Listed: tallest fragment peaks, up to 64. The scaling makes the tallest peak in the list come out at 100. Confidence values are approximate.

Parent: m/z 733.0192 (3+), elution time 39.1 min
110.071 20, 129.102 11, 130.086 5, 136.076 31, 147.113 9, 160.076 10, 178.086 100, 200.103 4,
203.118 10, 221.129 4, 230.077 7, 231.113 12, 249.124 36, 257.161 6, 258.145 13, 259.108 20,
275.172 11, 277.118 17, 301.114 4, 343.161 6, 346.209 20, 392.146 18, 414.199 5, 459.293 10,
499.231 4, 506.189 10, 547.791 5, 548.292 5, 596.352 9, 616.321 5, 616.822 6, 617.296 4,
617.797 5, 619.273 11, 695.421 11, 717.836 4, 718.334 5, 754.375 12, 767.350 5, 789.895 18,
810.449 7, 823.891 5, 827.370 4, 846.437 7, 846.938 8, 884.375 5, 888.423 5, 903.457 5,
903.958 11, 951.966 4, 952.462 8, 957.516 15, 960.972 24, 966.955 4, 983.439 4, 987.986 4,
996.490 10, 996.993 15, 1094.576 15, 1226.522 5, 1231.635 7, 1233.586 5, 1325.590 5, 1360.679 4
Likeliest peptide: (ac)-YADNLAFEHHFDVHLAQK
Assignment confidence: very likely
Theoretical neutral mass: 2196.0389 Da; Intensity explained: 84%; Measured neutral mass: 2196.036 Da; Residues the ladder does not order: none
Annotated peaks: 110.071 (immonium H); 129.102 (y1-H2O); 130.086 (y1-NH3); 136.076 (immonium Y); 147.113 (y1); 178.086 (a1); 200.103 (internal AQ); 230.077 (internal DN); 249.124 (a2); 257.161 (y2-H2O); 258.145 (y2-NH3); 259.108 (b2-H2O); 275.172 (y2); 277.118 (b2); 301.114 (internal ADN); 343.161 (internal DNL); 346.209 (y3); 392.146 (b3); 414.199 (internal ADNL); 459.293 (y4); 499.231 (internal HFDV); 506.189 (b4); 547.791 (y9++); 548.292 (y9++ isotope); 596.352 (y5); 616.321 (y10++); 616.822 (y10++ isotope); 619.273 (b5); 695.421 (y6); 754.375 (y12++); 789.895 (y13++); 810.449 (y7); 846.437 (y14++); 846.938 (y14++ isotope); 903.457 (y15++); 951.966 (y16-H2O++); 952.462 (y16-NH3++); 957.516 (y8); 960.972 (y16++); 987.986 (y17-NH3++); 996.490 (y17++); 996.993 (y17++ isotope); 1094.576 (y9); 1231.635 (y10); 1360.679 (y11)

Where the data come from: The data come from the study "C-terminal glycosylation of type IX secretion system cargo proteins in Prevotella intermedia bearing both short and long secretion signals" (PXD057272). The specimen is from Prevotella intermedia ATCC 25611 = DSM 20706. Conditions of this sample: strain: ATCC 25611; medium: brain-heart infusion and tryptic soy broth with hemin, vitamin K and cysteine; time: 24 h growth. Proteins were subjected to digestion with trypsin. Instrument of acquisition: Orbitrap Fusion Lumos.